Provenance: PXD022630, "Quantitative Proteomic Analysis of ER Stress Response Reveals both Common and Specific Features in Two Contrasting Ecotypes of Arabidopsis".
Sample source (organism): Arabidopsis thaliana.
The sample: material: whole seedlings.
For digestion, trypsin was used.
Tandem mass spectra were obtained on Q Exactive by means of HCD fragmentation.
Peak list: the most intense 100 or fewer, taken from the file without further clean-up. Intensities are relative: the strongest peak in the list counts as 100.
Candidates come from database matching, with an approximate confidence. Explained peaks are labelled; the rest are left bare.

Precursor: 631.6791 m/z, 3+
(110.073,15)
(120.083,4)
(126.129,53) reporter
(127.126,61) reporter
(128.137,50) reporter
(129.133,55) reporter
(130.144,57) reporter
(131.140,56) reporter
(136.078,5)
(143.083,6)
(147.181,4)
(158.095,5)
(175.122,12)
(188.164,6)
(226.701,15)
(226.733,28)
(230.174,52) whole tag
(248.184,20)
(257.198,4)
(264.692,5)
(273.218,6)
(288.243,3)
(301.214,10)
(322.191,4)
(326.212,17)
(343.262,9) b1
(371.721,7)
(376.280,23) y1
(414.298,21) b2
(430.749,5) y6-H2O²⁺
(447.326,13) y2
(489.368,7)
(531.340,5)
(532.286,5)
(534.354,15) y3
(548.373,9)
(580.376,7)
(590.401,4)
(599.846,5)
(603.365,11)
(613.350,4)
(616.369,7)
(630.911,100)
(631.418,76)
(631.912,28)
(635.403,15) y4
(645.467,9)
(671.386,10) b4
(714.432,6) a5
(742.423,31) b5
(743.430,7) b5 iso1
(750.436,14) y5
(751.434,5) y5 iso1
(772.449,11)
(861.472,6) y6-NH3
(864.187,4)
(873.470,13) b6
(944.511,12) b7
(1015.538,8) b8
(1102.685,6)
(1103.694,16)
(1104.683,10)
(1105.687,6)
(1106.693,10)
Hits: {"[+229.1629]-LAPC[+57.0215]AMAAQDTSAK[+229.1629]": "99%"}
Calculated monoisotopic mass: 1891.9901 Da
Backbone bonds with an ion: 12 of 13
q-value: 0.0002
Protein: AT5G05960 protein (At5g05960, Q9FI90)
Position in protein: 41-54
Neutral mass: 1892.015 Da
Residues whose order the peaks leave open: P3-C4